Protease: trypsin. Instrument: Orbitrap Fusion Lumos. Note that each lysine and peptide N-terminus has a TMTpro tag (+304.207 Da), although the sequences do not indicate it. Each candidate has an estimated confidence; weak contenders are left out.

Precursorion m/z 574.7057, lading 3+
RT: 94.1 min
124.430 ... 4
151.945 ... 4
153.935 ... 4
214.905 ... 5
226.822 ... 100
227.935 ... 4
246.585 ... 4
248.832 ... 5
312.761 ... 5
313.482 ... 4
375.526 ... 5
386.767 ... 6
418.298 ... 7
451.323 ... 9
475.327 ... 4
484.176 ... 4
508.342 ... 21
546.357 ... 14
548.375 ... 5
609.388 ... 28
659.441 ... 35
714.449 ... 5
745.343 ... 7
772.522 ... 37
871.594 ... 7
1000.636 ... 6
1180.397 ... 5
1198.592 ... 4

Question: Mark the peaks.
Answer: b(1) at 418.298; y(1) at 451.323; y(2) at 508.342; b(3) at 546.357; y(3) at 609.388; b(4) at 659.441; b(5) at 772.522; b(6) at 871.594; b(7) at 1000.636

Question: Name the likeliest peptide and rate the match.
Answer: LAGILVELTGK
Probability: 0.99

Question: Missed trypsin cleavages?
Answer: Zero.

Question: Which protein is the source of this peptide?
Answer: Bifunctional ligase/repressor BirA (birA, P06709, Escherichia coli), residues 184 to 194.

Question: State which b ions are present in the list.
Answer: b1, b3, b4, b5, b6 and b7.